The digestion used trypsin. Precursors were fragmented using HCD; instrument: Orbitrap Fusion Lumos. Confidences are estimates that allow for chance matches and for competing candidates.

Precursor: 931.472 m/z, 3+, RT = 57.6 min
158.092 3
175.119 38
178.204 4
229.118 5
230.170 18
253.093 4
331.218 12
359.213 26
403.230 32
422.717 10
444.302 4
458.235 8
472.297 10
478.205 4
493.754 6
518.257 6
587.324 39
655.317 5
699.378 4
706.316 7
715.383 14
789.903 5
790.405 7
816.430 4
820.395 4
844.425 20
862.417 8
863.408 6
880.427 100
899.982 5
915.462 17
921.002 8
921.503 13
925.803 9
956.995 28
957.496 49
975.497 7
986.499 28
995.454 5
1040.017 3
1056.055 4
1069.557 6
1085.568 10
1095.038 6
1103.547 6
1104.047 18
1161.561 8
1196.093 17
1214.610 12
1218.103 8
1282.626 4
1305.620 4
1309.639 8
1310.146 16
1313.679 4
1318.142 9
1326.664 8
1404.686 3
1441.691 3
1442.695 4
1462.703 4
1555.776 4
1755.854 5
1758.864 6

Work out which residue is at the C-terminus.
Arginine, i.e. R.

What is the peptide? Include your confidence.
{"(tmt)-EIDQEAAVEVSQLRDPQHDLDR": "secure"}

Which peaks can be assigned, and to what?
{"y7": 880.427, "b15^2+ M+1": 957.496, "b3": 587.324, "y1": 175.119, "y3": 403.230, "b15^2+": 956.995, "b7": 986.499, "b1": 359.213, "b5": 844.425, "tag ion": 230.170, "b6": 915.462, "b21^2+ M+1": 1310.146, "b4": 715.383, "b9": 1214.610, "a1": 331.218, "b2": 472.297, "b8": 1085.568, "precursor-NH3^3+": 925.803, "y7-H2O": 862.417, "b21^2+": 1309.639, "y13^2+ M+1": 790.405, "PQHDLD internal": 706.316, "b17^2+": 1069.557, "y19-NH3^2+": 1095.038, "y7-NH3": 863.408, "y19^2+": 1103.547, "y4": 518.257, "y13^2+": 789.903, "y5": 655.317, "y8": 995.454, "ID internal": 229.118, "a5": 816.430, "y12-NH3": 1462.703, "HD internal": 253.093, "DPQH internal": 478.205, "a2": 444.302, "b10": 1313.679, "y1-NH3": 158.092}

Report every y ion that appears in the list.
y1, y3, y4, y5, y7, y8, y13 and y19.

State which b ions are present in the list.
b1, b2, b3, b4, b5, b6, b7, b8, b9, b10, b15, b17 and b21.